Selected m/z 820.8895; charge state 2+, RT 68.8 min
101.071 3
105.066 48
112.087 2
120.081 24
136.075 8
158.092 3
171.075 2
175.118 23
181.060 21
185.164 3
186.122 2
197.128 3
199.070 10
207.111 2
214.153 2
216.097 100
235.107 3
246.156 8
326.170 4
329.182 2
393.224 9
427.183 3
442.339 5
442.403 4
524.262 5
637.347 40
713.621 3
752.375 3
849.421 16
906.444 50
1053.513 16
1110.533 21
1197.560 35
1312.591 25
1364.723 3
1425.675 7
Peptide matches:
1. SQLDSGFGPDLMFAR, probability 99%
Modified residues: none; Theoretical neutral mass: 1639.7664 Da; Cleavages seen: 13 of 14; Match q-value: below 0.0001; Source protein: Probable sugar-binding periplasmic protein (HMPREF9195_01802, A0AA87TFX1)
Peak identities:
216.097,b2
906.444,y8
637.347,y5
1197.560,y11
1312.591,y12
120.081,Imm-F
175.118,y1
1110.533,y10
849.421,y7
1053.513,y9
199.070,b2-NH3
393.224,y3
246.156,y2
1425.675,y13
524.262,y4
326.170,PDL internal
752.375,y6
101.071,Imm-Q
427.183,b4-NH3
158.092,y1-NH3
329.182,b3
112.087,Imm-R-NH3

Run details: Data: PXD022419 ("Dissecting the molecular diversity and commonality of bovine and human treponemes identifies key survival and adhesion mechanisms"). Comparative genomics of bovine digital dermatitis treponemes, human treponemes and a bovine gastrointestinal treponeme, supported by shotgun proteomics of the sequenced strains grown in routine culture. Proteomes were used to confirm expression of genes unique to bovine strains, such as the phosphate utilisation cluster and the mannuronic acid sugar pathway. Experimental condition: material: cell pellet. The protease here was trypsin. Instrument for these spectra: Q Exactive.